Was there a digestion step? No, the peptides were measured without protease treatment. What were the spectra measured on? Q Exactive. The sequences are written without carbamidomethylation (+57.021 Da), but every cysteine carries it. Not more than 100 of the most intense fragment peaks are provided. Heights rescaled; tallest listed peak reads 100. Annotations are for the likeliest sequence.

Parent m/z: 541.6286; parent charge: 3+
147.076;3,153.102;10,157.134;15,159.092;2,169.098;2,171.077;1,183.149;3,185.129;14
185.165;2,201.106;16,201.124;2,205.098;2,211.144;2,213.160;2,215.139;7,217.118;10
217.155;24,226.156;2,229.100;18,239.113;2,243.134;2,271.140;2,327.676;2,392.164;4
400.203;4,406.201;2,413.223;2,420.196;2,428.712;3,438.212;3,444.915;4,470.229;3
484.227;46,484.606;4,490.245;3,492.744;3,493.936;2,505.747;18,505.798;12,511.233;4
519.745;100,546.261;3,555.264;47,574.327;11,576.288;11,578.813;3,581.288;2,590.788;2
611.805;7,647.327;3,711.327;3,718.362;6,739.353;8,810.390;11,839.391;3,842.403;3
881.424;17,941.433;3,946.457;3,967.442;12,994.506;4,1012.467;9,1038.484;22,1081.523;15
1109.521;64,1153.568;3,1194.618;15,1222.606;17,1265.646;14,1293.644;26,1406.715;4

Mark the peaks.
217.155	y2 +VV
185.129	b2 +LA
413.223	b4 +PM
576.288	b5 +Y
739.353	b6 +Y
1222.606	b11
611.805	b11 2+
1293.644	b12 +A
647.327	b12 2+
1406.715	b13 +I
157.134	a2
1194.618	a11
1265.646	a12

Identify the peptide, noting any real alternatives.
LAPMYYRGAQAAIVV (prob. 99%)

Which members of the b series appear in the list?
b2, b4, b5, b6, b11, b12 and b13.

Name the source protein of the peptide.
Ras-related protein Rab-5A (Rab5a, Q9CQD1, Mus musculus), residues 85 to 99; number of other genes with the same peptide: 2.